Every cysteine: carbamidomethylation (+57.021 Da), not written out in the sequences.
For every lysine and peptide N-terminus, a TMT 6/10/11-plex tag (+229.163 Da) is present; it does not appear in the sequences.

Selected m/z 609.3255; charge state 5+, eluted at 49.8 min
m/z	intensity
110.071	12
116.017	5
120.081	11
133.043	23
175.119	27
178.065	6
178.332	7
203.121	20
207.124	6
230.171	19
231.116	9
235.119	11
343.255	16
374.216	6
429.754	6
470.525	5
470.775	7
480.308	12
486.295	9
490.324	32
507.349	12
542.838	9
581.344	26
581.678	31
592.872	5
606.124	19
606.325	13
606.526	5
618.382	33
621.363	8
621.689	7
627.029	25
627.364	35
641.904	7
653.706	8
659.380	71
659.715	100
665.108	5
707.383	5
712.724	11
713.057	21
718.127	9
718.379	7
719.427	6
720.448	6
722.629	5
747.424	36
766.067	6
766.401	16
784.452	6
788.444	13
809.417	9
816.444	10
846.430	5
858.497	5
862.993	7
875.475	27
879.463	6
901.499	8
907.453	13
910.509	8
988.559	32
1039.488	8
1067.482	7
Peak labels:
175.12: y(1)
858.50: y(6)
429.75: y(6)^2
486.30: y(7)^2
542.84: y(8)^2
641.90: y(10)^2
480.31: y(11)^3
581.34: y(14)^3
627.03: y(15)^3
988.56: y(16)^2
659.38: y(16)^3
712.72: y(17)^3
766.07: y(18)^3
343.26: b(1)
490.32: b(2)
618.38: b(3)
747.42: b(4)
907.45: b(5)
1067.48: b(6)
784.45: y(5)-NH3
862.99: y(14)-NH3^2
719.43: a(4)
879.46: a(5)
1039.49: a(6)
207.12: int(PH-CO)
235.12: int(PH)
627.36: int(GKPD)
110.07: immonium H
120.08: immonium F
133.04: immonium C(cam)
230.17: intact tag
581.68: y(14)^3+i
659.72: y(16)^3+i
713.06: y(17)^3+i
766.40: y(18)^3+i
Best hit: LFQECCPHSTDRVVLIGGKPDR (confidence 0.99)
Modified residues: only the fixed ones; Molecular formula: C126[13C]8H218N36[15N]2O38S2; Error: -1.1 ppm; Share of listed intensity explained: 73%; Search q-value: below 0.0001; Source protein: Heterogeneous nuclear ribonucleoprotein K (HNRNPK, P61978); Protein's organism: Homo sapiens; Stretches of unproven order: S9-D11, G17-D21

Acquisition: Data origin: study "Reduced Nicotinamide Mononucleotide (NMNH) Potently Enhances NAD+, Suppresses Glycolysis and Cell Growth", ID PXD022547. Sample organism: Homo sapiens. Sample conditions: material: cultured cells. The digesting enzyme was trypsin. Instrument used: Orbitrap Fusion Lumos. Fragmentation used: HCD.